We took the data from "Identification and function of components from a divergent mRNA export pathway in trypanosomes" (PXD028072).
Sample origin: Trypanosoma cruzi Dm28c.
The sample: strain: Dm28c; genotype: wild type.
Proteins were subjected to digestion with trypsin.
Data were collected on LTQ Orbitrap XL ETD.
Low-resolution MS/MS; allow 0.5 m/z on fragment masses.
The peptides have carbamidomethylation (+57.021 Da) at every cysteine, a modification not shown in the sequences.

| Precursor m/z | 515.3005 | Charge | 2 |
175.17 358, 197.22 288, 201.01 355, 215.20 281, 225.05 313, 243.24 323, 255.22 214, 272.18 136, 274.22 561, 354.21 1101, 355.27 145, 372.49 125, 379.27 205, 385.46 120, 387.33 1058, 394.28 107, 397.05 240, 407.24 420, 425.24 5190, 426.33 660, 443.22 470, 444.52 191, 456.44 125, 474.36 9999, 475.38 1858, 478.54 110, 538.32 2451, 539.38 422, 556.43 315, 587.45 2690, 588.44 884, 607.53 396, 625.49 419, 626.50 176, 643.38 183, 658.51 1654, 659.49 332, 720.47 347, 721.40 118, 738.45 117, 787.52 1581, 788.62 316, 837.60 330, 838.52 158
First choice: ELEAISLVR, high
Elemental formula: C45H80N12O15
Monoisotopic mass: 1028.5866 Da
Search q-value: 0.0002
Protein's organism: Trypanosoma cruzi
Order taken from the database: E1-L2
Peak annotations: 175.17 y1 | 274.22 y2 | 387.33 y3 | 474.36 y4 | 587.45 y5 | 658.51 y6 | 787.52 y7 | 243.24 b2 | 443.22 b4 | 556.43 b5 | 643.38 b6 | 225.05 b2-18 | 354.21 b3-18 | 425.24 b4-18 | 538.32 b5-18 | 625.49 b6-18 | 738.45 b7-18 | 837.60 b8-18 | 215.20 a2 | 355.27 b3-18 M+1 | 426.33 b4-18 M+1 | 475.38 y4 M+1 | 539.38 b5-18 M+1 | 588.44 y5 M+1 | 626.50 b6-18 M+1 | 659.49 y6 M+1 | 788.62 y7 M+1 | 838.52 b8-18 M+1